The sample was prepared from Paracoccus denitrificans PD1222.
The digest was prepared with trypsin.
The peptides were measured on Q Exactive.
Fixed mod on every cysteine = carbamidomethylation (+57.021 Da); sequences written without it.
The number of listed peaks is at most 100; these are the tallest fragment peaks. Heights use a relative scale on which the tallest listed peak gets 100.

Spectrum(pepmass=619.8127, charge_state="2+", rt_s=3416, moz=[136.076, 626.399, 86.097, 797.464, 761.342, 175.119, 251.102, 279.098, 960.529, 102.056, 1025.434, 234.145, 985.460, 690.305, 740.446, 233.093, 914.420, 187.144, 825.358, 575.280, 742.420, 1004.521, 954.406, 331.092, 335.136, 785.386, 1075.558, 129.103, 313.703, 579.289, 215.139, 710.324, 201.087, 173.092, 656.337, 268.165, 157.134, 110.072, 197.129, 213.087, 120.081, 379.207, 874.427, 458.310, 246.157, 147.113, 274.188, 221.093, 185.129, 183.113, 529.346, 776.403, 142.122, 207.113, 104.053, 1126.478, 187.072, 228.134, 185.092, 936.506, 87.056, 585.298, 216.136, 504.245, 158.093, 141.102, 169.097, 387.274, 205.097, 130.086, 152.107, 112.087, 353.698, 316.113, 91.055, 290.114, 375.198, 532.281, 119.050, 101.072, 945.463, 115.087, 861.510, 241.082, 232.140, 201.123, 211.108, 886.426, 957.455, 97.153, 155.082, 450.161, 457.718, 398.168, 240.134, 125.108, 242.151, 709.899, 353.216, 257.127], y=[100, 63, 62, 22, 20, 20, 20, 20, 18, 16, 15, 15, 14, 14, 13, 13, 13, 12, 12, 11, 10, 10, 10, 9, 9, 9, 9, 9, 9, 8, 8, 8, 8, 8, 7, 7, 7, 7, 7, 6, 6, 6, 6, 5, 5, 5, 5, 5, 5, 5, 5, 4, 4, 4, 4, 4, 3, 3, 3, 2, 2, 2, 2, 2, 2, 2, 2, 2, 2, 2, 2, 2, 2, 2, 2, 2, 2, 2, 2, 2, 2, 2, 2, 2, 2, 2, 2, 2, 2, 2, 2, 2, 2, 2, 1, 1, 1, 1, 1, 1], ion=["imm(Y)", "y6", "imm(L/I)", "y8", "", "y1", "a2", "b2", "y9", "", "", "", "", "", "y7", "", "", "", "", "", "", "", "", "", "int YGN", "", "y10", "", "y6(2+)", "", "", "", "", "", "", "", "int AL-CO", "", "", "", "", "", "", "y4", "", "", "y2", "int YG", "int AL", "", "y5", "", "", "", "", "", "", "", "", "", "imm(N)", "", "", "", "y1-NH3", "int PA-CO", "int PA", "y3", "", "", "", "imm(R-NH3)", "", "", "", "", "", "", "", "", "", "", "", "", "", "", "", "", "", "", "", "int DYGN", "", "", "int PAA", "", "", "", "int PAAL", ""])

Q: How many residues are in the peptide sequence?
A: A total of 11 residues.

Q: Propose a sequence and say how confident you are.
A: YDYGNPAALVR, high
Probably mixed in: LTAEDMAEFGR [z=2] - b2 (215.139), y2 (232.140), y3 (379.207), y5 (579.289), y7 (825.358), y8 (954.406), y9 (1025.434), y10 (1126.478)